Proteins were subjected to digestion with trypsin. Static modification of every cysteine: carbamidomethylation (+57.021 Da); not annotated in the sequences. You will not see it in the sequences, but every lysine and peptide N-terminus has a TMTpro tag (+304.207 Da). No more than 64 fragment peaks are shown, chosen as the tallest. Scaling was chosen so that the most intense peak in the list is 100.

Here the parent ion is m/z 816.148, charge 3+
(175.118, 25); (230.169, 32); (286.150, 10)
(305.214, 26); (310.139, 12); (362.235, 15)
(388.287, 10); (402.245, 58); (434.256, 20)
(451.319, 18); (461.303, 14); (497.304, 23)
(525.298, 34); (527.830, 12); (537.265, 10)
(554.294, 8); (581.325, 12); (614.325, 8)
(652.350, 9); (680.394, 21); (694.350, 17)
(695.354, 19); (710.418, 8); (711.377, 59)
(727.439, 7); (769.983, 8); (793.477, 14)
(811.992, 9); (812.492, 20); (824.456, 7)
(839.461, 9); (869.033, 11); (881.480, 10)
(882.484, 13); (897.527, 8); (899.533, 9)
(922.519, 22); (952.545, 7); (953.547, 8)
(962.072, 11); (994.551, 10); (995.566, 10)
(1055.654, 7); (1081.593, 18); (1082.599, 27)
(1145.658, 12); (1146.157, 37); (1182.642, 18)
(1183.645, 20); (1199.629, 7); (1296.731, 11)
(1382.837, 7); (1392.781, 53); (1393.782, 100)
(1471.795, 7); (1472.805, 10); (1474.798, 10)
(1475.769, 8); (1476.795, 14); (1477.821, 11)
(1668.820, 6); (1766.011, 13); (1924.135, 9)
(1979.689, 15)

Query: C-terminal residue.
R (arginine).

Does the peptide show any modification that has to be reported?
No modification to report.

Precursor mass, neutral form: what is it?
Applying (m/z − 1.00728) × 3 yields 2445.422 Da.

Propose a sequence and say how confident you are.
{"GYPKPLTSLGLPPDVQR": 0.99}

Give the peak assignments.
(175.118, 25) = y1; (230.169, 32) = ?; (286.150, 10) = y2-NH3
(305.214, 26) = intact tag; (310.139, 12) = int(PPD); (362.235, 15) = b1
(388.287, 10) = ?; (402.245, 58) = y3; (434.256, 20) = ?
(451.319, 18) = ?; (461.303, 14) = ?; (497.304, 23) = a2
(525.298, 34) = b2; (527.830, 12) = b4^2; (537.265, 10) = int(PPDVQ)
(554.294, 8) = ?; (581.325, 12) = ?; (614.325, 8) = y5
(652.350, 9) = ?; (680.394, 21) = ?; (694.350, 17) = y6-NH3
(695.354, 19) = ?; (710.418, 8) = ?; (711.377, 59) = y6
(727.439, 7) = ?; (769.983, 8) = ?; (793.477, 14) = ?
(811.992, 9) = b10^2; (812.492, 20) = ?; (824.456, 7) = y7
(839.461, 9) = ?; (869.033, 11) = ?; (881.480, 10) = y8
(882.484, 13) = ?; (897.527, 8) = ?; (899.533, 9) = ?
(922.519, 22) = ?; (952.545, 7) = ?; (953.547, 8) = ?
(962.072, 11) = ?; (994.551, 10) = ?; (995.566, 10) = ?
(1055.654, 7) = ?; (1081.593, 18) = y10; (1082.599, 27) = ?
(1145.658, 12) = ?; (1146.157, 37) = ?; (1182.642, 18) = y11
(1183.645, 20) = y11 iso1; (1199.629, 7) = ?; (1296.731, 11) = ?
(1382.837, 7) = ?; (1392.781, 53) = y13; (1393.782, 100) = ?
(1471.795, 7) = ?; (1472.805, 10) = ?; (1474.798, 10) = ?
(1475.769, 8) = ?; (1476.795, 14) = ?; (1477.821, 11) = ?
(1668.820, 6) = ?; (1766.011, 13) = ?; (1924.135, 9) = ?
(1979.689, 15) = ?

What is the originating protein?
72 kDa type IV collagenase (MMP2, P08253), residues 551 to 567.

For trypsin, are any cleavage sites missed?
None.

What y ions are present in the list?
y1, y3, y5, y6, y7, y8, y10, y11 and y13.

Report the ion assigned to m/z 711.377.
Identity of m/z 711.377: y6 - the last 6 residues (PPDVQR), charge 1+.